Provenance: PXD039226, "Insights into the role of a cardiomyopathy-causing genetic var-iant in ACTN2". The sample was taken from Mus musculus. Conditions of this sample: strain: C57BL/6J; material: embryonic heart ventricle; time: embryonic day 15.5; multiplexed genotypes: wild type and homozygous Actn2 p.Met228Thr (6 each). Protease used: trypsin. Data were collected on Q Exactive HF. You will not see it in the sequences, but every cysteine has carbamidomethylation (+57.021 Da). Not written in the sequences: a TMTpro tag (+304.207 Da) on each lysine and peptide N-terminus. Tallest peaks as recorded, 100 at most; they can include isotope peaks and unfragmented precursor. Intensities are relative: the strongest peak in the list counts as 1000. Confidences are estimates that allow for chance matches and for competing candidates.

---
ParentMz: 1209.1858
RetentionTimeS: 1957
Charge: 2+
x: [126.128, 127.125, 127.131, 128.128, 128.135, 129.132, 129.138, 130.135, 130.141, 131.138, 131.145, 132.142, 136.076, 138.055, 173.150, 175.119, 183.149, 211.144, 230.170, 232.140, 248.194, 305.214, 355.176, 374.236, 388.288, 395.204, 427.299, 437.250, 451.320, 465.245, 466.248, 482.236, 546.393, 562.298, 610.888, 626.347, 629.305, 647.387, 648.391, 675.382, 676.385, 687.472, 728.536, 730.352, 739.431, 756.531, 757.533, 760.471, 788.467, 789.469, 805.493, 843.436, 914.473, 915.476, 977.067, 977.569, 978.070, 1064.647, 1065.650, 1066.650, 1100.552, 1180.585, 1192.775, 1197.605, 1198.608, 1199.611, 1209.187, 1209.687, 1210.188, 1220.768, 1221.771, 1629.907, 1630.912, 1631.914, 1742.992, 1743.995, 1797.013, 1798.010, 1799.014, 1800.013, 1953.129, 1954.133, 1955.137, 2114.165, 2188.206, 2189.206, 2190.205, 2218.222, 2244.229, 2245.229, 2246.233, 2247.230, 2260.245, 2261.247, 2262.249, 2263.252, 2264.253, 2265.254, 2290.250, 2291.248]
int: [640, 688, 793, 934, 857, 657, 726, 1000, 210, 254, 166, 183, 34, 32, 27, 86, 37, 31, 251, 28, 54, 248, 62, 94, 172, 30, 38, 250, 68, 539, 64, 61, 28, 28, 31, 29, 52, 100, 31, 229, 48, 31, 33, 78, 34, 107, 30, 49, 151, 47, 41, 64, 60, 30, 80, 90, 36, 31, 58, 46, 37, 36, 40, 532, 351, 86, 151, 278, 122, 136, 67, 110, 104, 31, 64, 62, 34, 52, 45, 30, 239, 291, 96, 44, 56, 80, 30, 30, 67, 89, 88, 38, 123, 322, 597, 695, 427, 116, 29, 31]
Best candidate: CPLLKPWALTFSYGR [0.99]
Chemical formula: C102[13C]14H179N23[15N]4O26S | Monoisotopic mass: 2416.3586 Da | Matched intensity: 76% | Neutral mass: 2416.357 Da
Explained peaks: 175.119 [y1]; 232.140 [y2]; 395.204 [y3]; 482.236 [y4]; 629.305 [y5]; 730.352 [y6]; 843.436 [y7]; 914.473 [y8]; 1100.552 [y9]; 1197.605 [y10]; 1629.907 [y11]; 1742.992 [y12]; 1953.129 [y14]; 977.067 [y14(2+)]; 465.245 [b1]; 562.298 [b2]; 675.382 [b3]; 788.467 [b4]; 1220.768 [b5]; 1180.585 [y10-17]; 437.250 [a1]; 647.387 [a3]; 760.471 [a4]; 1192.775 [a5]; 1209.187 [precursor(2+)]; 183.149 [internal PL-28]; 211.144 [internal PL]; 355.176 [internal PWA]; 546.393 [internal LK]; 756.531 [internal PLLK]; 136.076 [imm(Y)]; 305.214 [cleaved tag]; 126.128 [tag reporter]; 127.125 [tag reporter]; 127.131 [tag reporter]; 128.128 [tag reporter]; 128.135 [tag reporter]; 129.132 [tag reporter]; 129.138 [tag reporter]; 130.135 [tag reporter]; 130.141 [tag reporter]; 131.138 [tag reporter]; 131.145 [tag reporter]; 132.142 [tag reporter]; 466.248 [b1 isotope]; 648.391 [a3 isotope]; 676.385 [b3 isotope]; 757.533 [internal PLLK isotope]; 789.469 [b4 isotope]; 915.476 [y8 isotope]; 977.569 [y14(2+) isotope]; 978.070 [y14(2+) 2nd isotope]; 1198.608 [y10 isotope]; 1199.611 [y10 2nd isotope]; 1209.687 [precursor(2+) isotope]; 1210.188 [precursor(2+) 2nd isotope]; 1221.771 [b5 isotope]; 1630.912 [y11 isotope]; 1631.914 [y11 2nd isotope]; 1743.995 [y12 isotope]; 1954.133 [y14 isotope]; 1955.137 [y14 2nd isotope]